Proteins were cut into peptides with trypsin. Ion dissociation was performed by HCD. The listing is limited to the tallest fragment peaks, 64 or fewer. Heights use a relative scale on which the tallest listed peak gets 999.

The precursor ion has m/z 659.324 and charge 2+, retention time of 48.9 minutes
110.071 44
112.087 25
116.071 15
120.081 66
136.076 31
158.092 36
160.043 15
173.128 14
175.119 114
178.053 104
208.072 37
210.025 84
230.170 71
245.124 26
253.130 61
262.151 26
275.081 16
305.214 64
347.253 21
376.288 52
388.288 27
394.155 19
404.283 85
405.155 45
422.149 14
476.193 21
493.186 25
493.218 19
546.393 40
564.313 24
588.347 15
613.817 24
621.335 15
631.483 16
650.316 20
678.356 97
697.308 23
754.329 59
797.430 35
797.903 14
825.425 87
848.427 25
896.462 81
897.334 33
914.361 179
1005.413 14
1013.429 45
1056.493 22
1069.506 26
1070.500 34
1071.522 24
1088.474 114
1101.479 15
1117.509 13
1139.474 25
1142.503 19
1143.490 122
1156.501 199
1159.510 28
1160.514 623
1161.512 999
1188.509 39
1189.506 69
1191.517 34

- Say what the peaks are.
  112.087 -> R-NH3 immonium; 120.081 -> F immonium; 158.092 -> y1-NH3; 175.119 -> y1; 245.124 -> y2-NH3; 262.151 -> y2; 275.081 -> int C[+57.0215]GG; 305.214 -> intact tag; 376.288 -> a1; 404.283 -> b1; 405.155 -> y3-NH3; 422.149 -> int C[+57.0215]GGF; 476.193 -> y4-NH3; 493.218 -> y4; 564.313 -> b2; 621.335 -> b3; 650.316 -> parent-H2O++; 678.356 -> b4; 697.308 -> y6; 754.329 -> y7; 797.430 -> a5; 825.425 -> b5; 896.462 -> b6; 897.334 -> y8-NH3; 914.361 -> y8; 1056.493 -> b7

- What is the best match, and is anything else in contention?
  [+304.2071]-VC[+57.0215]GGFAC[+57.0215]SR
Estimated confidence: 99%

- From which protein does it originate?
  Tetraspanin-31 (Tspan31, Q9CQ88, Mus musculus), residues 2 to 10.

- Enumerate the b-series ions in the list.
  b1, b2, b3, b4, b5, b6 and b7.

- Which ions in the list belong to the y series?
  y1, y2, y4, y6, y7 and y8.